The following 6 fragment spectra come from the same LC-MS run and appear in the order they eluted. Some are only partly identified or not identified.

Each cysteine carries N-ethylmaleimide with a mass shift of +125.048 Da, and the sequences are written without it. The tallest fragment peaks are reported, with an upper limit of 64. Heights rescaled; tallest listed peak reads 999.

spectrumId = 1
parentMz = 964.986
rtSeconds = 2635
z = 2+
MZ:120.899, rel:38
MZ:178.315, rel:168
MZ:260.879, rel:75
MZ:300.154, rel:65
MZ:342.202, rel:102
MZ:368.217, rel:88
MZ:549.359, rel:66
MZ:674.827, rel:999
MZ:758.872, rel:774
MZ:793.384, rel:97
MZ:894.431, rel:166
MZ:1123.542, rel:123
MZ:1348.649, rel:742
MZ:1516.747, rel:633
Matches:
  LDLAPAPGATQTSSSAASQR (prob. 90%)
Backbone bonds with an ion: 6 of 19 | Protein: BY PROTMAP: gi|472582757|gb|EMS20428.1| copper-fist transcription factor [Rhodosporidium toruloides NP11] gi|647402012|emb|CDR48319.1| RHTO0S17e01112g1_1 [Rhodosporidium toruloides] (FGENESH: predicted gene_13.103, A0A0K3CNZ5) | Stretches of unproven order: L1-L3, P5-A6, P7-A9, T10-Q11, S13-R20
Peak assignments:
300.154,int DLA
342.202,b3
674.827,y14^2+
758.872,y16^2+
793.384,y8
894.431,y9
1123.542,y11
1348.649,y14
1516.747,y16

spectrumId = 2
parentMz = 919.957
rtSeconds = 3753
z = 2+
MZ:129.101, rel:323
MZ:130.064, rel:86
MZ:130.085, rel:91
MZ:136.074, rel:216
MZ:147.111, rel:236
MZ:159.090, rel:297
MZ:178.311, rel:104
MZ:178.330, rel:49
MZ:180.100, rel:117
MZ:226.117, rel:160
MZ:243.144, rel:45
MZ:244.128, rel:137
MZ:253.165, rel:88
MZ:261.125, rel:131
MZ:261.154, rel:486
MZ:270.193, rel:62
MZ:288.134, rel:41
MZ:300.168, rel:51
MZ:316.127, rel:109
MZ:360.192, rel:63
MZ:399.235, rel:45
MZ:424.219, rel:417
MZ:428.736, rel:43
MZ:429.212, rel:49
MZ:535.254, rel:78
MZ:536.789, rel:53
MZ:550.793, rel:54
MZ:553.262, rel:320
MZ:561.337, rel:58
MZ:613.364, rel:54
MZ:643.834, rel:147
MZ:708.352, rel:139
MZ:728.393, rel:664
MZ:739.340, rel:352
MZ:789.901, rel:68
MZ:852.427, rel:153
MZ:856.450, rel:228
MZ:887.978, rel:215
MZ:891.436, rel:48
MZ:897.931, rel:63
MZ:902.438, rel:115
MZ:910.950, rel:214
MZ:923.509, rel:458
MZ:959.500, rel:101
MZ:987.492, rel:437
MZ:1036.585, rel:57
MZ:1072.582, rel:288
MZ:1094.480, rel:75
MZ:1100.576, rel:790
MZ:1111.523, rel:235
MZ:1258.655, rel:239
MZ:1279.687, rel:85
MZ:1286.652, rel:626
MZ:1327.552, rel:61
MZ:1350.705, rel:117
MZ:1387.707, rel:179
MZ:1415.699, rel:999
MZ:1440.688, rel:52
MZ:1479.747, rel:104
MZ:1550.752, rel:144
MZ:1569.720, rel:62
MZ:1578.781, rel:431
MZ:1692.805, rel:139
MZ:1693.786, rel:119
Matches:
  LREITDQMLWEYNK (prob. 99%)
Backbone bonds with an ion: 11 of 13 | Stretches of unproven order: L1-R2, I4-T5
Peak assignments:
129.101,y1-H2O
130.085,y1-NH3
136.074,imm. Y
147.111,y1
159.090,imm. W
243.144,y2-H2O
244.128,y2-NH3
253.165,b2-NH3
261.154,y2
270.193,b2
288.134,int WE-CO
316.127,int WE
399.235,b3
424.219,y3
429.212,int LWE
535.254,y4-H2O
550.793,b9^2+
553.262,y4
613.364,b5
643.834,b10^2+
708.352,b11^2+
728.393,b6
739.340,y5
852.427,y6
856.450,b7
910.950,p-H2O^2+
959.500,a8
987.492,b8
1072.582,a9
1100.576,b9
1111.523,y8
1258.655,a10
1286.652,b10
1387.707,a11
1415.699,b11
1440.688,y11
1569.720,y12
1692.805,b13

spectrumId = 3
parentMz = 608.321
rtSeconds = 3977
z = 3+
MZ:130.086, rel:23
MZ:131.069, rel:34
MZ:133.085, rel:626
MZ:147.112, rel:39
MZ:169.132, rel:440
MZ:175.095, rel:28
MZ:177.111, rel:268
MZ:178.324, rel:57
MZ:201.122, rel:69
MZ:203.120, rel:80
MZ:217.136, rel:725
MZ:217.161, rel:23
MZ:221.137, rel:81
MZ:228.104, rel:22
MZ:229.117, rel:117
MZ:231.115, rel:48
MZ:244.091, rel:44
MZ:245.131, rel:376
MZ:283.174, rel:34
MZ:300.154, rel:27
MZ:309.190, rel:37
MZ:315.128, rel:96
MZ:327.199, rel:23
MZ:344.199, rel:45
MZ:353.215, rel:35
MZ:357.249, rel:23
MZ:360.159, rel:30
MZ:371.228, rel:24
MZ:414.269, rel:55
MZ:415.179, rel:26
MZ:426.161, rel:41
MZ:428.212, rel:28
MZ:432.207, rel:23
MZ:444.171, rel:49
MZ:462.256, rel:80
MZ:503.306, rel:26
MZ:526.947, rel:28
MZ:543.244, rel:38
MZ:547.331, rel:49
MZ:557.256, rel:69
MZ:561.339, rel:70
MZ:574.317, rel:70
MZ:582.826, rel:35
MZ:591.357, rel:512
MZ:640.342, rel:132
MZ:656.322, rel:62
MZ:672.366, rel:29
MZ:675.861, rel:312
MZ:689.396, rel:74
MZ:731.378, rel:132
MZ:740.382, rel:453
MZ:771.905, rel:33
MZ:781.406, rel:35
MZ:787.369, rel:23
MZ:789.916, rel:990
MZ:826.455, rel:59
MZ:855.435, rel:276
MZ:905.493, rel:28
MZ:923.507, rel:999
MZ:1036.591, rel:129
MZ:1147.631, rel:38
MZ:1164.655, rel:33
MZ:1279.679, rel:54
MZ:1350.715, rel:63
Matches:
  IMVEADQLPHQFGPLK (prob. 99%)
Backbone bonds with an ion: 14 of 15 | Stretches of unproven order: P14-L15
Peak assignments:
130.086,y1-NH3
147.112,y1
201.122,int VE-CO
203.120,int MV-CO
217.136,a2
229.117,int VE
231.115,int MV
244.091,int DQ
245.131,b2
300.154,int VEA
315.128,int ADQ
344.199,b3
357.249,y3
360.159,int MVE
414.269,y4
415.179,int VEAD
428.212,int ADQL
444.171,int EADQ
462.256,y8^2+
526.947,y14^3+
561.339,y5
574.317,y10-NH3^2+
582.826,y10^2+
640.342,y11^2+
672.366,y6-NH3
675.861,y12^2+
689.396,y6
731.378,y13-H2O^2+
740.382,y13^2+
781.406,y14-NH3^2+
787.369,b7
789.916,y14^2+
826.455,y7
855.435,y15^2+
923.507,y8
1036.591,y9
1147.631,y10-NH3
1164.655,y10
1279.679,y11
1350.715,y12

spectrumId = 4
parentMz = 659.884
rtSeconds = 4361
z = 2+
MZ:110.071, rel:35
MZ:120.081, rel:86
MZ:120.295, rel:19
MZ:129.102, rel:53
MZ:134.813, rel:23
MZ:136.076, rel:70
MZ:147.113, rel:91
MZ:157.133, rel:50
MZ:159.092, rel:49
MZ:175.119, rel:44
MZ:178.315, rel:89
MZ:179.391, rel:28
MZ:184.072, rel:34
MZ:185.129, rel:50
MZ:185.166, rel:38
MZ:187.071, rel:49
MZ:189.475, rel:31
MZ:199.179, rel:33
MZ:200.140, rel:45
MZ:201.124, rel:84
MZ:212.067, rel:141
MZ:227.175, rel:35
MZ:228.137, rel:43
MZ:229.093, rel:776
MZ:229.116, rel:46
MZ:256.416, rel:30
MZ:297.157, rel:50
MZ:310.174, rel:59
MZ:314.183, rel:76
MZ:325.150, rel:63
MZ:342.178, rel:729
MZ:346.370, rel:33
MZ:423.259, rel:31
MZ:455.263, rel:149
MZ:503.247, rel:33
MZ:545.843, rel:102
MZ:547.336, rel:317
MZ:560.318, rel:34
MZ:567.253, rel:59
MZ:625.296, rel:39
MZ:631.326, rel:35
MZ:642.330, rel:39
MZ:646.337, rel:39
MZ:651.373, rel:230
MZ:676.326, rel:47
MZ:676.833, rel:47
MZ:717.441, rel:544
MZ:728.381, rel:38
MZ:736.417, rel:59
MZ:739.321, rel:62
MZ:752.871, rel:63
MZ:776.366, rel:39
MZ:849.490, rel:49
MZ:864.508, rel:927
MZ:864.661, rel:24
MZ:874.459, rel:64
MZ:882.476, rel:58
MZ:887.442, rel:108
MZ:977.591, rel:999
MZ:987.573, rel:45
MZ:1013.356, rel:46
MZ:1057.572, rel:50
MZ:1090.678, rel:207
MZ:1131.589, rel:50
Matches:
  NNILFGLPFRK (prob. 99%)
Backbone bonds with an ion: 6 of 10 | Stretches of unproven order: G6-L7, P8-R10
Peak assignments:
120.081,imm. F
129.102,y1-H2O
147.113,y1
199.179,int IL-CO
200.140,int NI-CO
212.067,b2-NH3
227.175,int IL
228.137,int NI
229.093,b2
314.183,a3
325.150,b3-NH3
342.178,b3
455.263,b4
545.843,y9^2+
547.336,y4
642.330,b6-NH3
651.373,p-NH3^2+
717.441,y6
864.508,y7
977.591,y8
1090.678,y9

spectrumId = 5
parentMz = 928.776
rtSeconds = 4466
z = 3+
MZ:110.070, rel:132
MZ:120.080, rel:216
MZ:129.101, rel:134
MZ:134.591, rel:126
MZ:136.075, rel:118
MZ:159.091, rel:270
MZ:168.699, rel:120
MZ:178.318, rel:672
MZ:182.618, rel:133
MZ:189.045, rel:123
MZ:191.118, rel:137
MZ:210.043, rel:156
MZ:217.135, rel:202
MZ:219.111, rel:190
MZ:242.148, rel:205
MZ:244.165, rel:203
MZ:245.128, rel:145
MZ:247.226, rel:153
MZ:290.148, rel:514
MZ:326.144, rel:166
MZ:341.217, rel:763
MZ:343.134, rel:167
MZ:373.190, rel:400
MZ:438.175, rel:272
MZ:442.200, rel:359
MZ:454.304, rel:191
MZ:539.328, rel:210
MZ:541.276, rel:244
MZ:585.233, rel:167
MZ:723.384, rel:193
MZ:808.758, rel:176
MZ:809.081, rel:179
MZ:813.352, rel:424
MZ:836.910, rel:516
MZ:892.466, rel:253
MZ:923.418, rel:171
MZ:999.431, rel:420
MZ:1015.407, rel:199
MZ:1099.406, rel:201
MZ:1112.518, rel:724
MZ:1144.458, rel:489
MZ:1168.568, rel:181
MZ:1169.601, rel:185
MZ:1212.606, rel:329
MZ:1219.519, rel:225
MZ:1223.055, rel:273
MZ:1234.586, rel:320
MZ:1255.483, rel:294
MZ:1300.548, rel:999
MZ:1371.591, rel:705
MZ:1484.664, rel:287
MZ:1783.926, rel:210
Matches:
  NADHFVEWIPNNIQTAHCDIPPK (prob. 90%)
Backbone bonds with an ion: 9 of 22 | Stretches of unproven order: N1-H4, V6-E7, P10-I13, Q14-D19, P22-K23
Peak assignments:
110.070,imm. H
120.080,imm. F
129.101,y1-H2O
159.091,imm. W
244.165,y2
326.144,int PNN
341.217,y3
438.175,b4
454.304,y4
585.233,b5
813.352,b7
836.910,y14^2+
999.431,b8
1112.518,b9
1234.586,y10

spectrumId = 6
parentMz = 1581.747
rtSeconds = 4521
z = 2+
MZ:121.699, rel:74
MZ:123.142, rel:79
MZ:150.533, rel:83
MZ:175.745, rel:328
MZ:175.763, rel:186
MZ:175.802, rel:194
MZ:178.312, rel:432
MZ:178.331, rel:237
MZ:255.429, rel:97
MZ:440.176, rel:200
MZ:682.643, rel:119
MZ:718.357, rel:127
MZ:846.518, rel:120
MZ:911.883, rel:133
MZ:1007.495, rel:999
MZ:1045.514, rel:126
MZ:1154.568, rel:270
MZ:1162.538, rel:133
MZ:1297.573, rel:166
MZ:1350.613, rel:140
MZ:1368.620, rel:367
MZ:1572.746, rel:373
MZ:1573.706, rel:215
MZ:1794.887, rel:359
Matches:
  [Gln->pyro-Glu]-QEQAVQTAFSHSAPTQSNLFPGQASSAFSR (prob. 60%)
Peak assignments:
440.176,b4
1007.495,y10
1045.514,y20^2+
1154.568,y11
1162.538,y22^2+
1297.573,b12
1350.613,b13-H2O
1368.620,b13
1572.746,p-H2O^2+
1794.887,y17

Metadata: Organisms in this study: Yarrowia lipolytica and Rhodotorula toruloides. Recorded for this sample: strain: IFO0880; material: cells; method: label-free data-dependent acquisition, Orbitrap Fusion Lumos. Enzyme used for proteolysis: trypsin. Fragmented using HCD.